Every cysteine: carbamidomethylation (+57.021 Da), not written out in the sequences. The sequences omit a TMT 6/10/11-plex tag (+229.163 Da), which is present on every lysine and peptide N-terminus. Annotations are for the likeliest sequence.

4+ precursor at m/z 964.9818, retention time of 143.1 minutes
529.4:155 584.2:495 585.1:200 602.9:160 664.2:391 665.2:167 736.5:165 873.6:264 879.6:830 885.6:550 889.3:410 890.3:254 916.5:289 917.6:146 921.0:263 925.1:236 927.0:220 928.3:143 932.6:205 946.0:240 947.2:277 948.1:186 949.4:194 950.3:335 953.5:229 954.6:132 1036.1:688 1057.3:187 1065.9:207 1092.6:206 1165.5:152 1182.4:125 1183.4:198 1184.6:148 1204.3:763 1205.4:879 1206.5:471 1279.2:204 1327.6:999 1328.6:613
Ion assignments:
584.2 → y5
736.5 → y13^2
953.5 → y17^2
1327.6 → y25^2
664.2 → b4
889.3 → b6
1057.3 → b8
1204.3 → b9
928.3 → y8-18
585.1 → y5 isotope
665.2 → b4 isotope
890.3 → b6 isotope
Candidate sequences:
* S[Phospho]PGLPQPAFPPGQTAPVVFSTPQATQM[Oxidation]NTPSQPR [0.60]
Neutral mass: 3855.898 Da

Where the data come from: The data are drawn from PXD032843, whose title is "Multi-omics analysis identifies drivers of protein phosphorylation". Species: Mus musculus. Recorded for this sample: strain: Collaborative Cross strains (mixed in multiplex); material: liver; treatment: fasted 6 hours; extract: Fe-NTA phosphopeptide enrichment; multiplexed samples: male and female mice of 58 Collaborative Cross strains plus pooled reference. The protein sample was treated with trypsin for digestion. Fragmentation was done with CID. Expect fragment mass errors of up to 0.5 m/z.